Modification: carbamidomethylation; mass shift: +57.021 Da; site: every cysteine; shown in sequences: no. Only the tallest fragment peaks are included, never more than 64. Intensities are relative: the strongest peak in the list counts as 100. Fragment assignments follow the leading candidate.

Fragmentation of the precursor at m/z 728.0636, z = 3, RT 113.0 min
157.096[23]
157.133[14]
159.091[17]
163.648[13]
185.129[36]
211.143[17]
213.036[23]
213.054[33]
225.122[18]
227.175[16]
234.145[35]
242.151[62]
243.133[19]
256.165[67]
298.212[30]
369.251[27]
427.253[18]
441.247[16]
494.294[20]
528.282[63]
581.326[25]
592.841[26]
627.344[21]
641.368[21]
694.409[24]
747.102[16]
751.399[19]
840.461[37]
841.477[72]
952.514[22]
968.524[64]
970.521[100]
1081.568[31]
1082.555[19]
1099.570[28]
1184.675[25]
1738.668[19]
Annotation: 234.15 y2 +SK, 494.29 y4 +FI, 581.33 y5 +S, 694.41 y6 +I, 242.15 b2 +LQ, 627.34 b6, 841.48 b8 +LT, 970.52 b9 +E, 1081.57 y9-NH3, 225.12 b2-NH3, 952.51 b9-H2O
Candidates, best first:
- LQSVQALTEIQEFISFISK as its M+1 isotope, 85%
- other, 15%
Modified residues: none
Monoisotopic mass: 2180.1729 Da
Share of listed intensity explained: 38%
Cleavages seen: 8 of 18
Protein: DNA-dependent protein kinase catalytic subunit (PRKDC, P78527)
Location: 3129-3147
Residues the ladder does not order: L1-Q2, S3-A6, L7-T8, I10-F13, F16-I17, S18-K19

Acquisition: Sample source (organism): Homo sapiens. The sample: material: lung tissue; clinical group: lung adenocarcinoma tumor; method: nanoLC-MS/MS, Q Exactive Plus, data-dependent, label-free. Enzyme: trypsin. The peptide ions were fragmented by HCD.